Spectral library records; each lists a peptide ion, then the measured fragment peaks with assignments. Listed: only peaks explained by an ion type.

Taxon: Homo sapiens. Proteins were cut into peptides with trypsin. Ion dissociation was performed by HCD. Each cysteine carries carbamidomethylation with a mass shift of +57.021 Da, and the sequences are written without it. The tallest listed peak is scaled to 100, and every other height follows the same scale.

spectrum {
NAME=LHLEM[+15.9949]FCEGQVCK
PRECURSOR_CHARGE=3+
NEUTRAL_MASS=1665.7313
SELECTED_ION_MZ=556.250
ProductMz | intensity [%] | Ion
---: | ---: | ---:
101.07 | 7 | immonium Q
102.06 | 11 | immonium E
110.07 | 16 | immonium H
120.08 | 100 | immonium F
129.10 | 31 | y1-H2O
130.09 | 17 | y1-NH3
133.04 | 45 | immonium C(cam)
147.11 | 27 | y1
186.09 | 13 | internal GQ
251.15 | 27 | b2
260.11 | 5 | internal VC
289.13 | 8 | y2-H2O
290.08 | 10 | internal CE
297.12 | 9 | internal EGQ-H2O
307.14 | 56 | y2
315.13 | 6 | internal EGQ
320.66 | 18 | b5^2
364.23 | 15 | b3
390.17 | 6 | internal LEM[+15.9949]
406.21 | 23 | y3
440.68 | 5 | y7^2
475.16 | 4 | internal CEGQ
493.28 | 22 | b4
517.24 | 5 | y4-NH3
527.23 | 6 | internal HLEM[+15.9949]
534.27 | 5 | y4
576.31 | 5 | b5-CH4SO
591.29 | 53 | y5
612.31 | 5 | a5
640.31 | 55 | b5
702.32 | 17 | y6-H2O
720.33 | 47 | y6
723.38 | 7 | b6-CH4SO
759.38 | 11 | a6
787.38 | 29 | b6
880.36 | 17 | y7
947.40 | 5 | b7
}
Reliability: 99%

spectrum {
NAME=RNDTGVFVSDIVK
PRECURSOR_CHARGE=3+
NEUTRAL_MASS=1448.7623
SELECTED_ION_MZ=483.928
ProductMz | intensity [%] | Ion
---: | ---: | ---:
120.08 | 100 | immonium F
129.10 | 21 | y1-H2O
130.09 | 10 | y1-NH3
147.11 | 19 | y1
219.15 | 23 | internal VF-CO
235.11 | 5 | b4-H2O^2
246.18 | 11 | y2
247.14 | 6 | internal VF
263.62 | 4 | b5-H2O^2
302.13 | 5 | internal VSD
316.15 | 14 | internal SDI
359.27 | 7 | y3
386.18 | 7 | b3
404.24 | 3 | y7^2
415.22 | 10 | internal VSDI
449.20 | 5 | internal FVSD
474.29 | 5 | y4
487.23 | 3 | b4
516.25 | 6 | a5
544.25 | 70 | b5
561.32 | 49 | y5
615.32 | 39 | a6
643.32 | 51 | b6
660.39 | 30 | y6
762.39 | 8 | a7
790.38 | 15 | b7
807.46 | 31 | y7
}
Reliability: 99%

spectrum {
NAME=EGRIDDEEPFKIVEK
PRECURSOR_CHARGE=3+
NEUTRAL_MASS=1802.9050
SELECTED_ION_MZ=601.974
ProductMz | intensity [%] | Ion
---: | ---: | ---:
102.06 | 65 | a1
120.08 | 39 | immonium F
129.10 | 97 | y1-H2O
130.09 | 49 | y1-NH3
147.11 | 63 | y1
201.12 | 31 | internal ID-CO
217.13 | 15 | internal PF-CO
227.10 | 19 | internal EP
229.12 | 9 | internal ID
245.13 | 10 | internal PF
258.14 | 24 | y2-H2O
373.22 | 16 | internal PFK
375.22 | 15 | y3
430.76 | 100 | y7^2
472.70 | 8 | b8^2
486.28 | 25 | y8-H2O^2
488.31 | 23 | y4
521.22 | 7 | b9^2
558.96 | 9 | y14^3
559.81 | 11 | y9^2
571.28 | 16 | b5
585.38 | 15 | internal PFKIV
595.97 | 22 | p-H2O^3
616.40 | 21 | y5
668.30 | 24 | b6-H2O
686.31 | 60 | b6
763.47 | 23 | y6
787.35 | 9 | a7
797.34 | 13 | b7-H2O
815.35 | 80 | b7
860.52 | 68 | y7
916.39 | 15 | a8
926.39 | 10 | b8-H2O
944.39 | 83 | b8
1188.51 | 22 | b10
}
Reliability: 99%

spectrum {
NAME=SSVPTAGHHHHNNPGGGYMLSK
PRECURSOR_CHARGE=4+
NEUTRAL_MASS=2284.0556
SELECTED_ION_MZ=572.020
ProductMz | intensity [%] | Ion
---: | ---: | ---:
110.07 | 50 | immonium H
129.07 | 30 | internal AG
129.10 | 43 | y1-H2O
130.09 | 30 | y1-NH3
136.08 | 15 | immonium Y
147.08 | 40 | a2
147.11 | 41 | y1
157.06 | 23 | b2-H2O
171.11 | 22 | internal PT-CO
175.07 | 61 | b2
199.11 | 21 | internal PT
216.13 | 15 | y2-H2O
230.11 | 18 | internal TAG
234.14 | 58 | y2
256.13 | 92 | b3-H2O
347.23 | 17 | y3
455.23 | 49 | y9^2
464.22 | 15 | internal PTAGH
478.27 | 13 | y4
495.22 | 47 | internal YMLS
560.26 | 15 | y11-H2O^2
629.28 | 15 | y12-NH3^2
637.79 | 18 | y12^2
638.96 | 23 | y18^3
671.31 | 100 | y19^3
706.33 | 14 | y13^2
738.34 | 21 | y7-NH3
755.37 | 29 | y7
774.85 | 16 | y14^2
812.39 | 27 | y8
907.41 | 24 | y17^2
909.45 | 81 | y9
957.94 | 19 | y18^2
1023.49 | 15 | y10
1137.53 | 15 | y11
}
Reliability: 99%